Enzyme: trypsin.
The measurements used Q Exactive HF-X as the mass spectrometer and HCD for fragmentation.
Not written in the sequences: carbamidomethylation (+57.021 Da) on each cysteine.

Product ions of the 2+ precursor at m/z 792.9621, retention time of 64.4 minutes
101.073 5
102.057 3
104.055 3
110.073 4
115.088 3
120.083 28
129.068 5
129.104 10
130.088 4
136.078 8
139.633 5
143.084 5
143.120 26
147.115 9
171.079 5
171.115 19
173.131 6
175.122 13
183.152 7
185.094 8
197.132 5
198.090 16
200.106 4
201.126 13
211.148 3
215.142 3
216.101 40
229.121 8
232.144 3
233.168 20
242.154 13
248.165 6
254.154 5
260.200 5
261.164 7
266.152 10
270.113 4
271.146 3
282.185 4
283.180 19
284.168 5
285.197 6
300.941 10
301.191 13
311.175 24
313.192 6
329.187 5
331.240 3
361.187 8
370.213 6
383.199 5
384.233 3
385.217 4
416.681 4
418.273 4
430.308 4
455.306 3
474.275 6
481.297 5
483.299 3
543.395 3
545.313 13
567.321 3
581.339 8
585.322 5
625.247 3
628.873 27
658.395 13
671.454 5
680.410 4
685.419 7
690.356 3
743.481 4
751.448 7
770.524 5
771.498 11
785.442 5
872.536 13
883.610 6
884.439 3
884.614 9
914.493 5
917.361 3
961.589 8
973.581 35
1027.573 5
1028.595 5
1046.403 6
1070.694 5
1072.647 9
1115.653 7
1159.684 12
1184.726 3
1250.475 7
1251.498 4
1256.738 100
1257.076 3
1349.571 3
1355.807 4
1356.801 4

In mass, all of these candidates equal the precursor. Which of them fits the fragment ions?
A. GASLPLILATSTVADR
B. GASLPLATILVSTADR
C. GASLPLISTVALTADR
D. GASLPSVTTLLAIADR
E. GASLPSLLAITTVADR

Answer: D
Matched b and y ions by option: 9 for A, 9 for B, 9 for C, 15 for D and 10 for E.

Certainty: 99%
Peak labels:
- a2, 101.07
- b2, 129.07
- y1, 175.12
- b3-H2O, 198.09
- b3, 216.10
- a4, 301.19
- b4-H2O, 311.18
- b4, 329.19
- y3, 361.19
- y4, 474.28
- y5, 545.31
- y12++, 628.87
- y6, 658.40
- y13++, 685.42
- y8, 872.54
- y9, 973.58
- y10, 1072.65
- y11, 1159.68
- y12, 1256.74